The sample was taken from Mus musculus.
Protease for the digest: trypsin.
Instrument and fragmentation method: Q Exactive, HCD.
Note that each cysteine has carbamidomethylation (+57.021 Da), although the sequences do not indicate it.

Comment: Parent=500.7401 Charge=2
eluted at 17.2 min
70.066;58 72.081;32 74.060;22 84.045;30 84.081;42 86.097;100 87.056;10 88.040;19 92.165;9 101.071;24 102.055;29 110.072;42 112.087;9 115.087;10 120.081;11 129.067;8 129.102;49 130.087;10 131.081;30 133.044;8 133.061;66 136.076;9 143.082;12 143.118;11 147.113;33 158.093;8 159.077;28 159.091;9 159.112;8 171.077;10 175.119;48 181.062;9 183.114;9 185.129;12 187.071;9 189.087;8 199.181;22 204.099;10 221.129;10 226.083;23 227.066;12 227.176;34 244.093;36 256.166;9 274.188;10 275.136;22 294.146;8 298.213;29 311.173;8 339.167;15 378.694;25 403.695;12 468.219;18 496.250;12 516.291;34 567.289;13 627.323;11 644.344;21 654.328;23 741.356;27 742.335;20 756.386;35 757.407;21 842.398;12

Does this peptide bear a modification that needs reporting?
No, none.

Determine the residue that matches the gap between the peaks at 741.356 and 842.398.
Measured gap 101.042 versus residue mass 101.048: a match to threonine (T).

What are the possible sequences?
* SATSSAFSSR - high, 99%

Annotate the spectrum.
Imm-T at 74.06, Imm-R-NH3 at 112.09, Imm-F at 120.08, a2 at 131.08, y1-NH3 at 158.09, b2 at 159.08, y1 at 175.12, y4 at 496.25, y5 at 567.29, y6 at 654.33, y7 at 741.36, y8 at 842.40

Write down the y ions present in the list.
y1, y4, y5, y6, y7 and y8.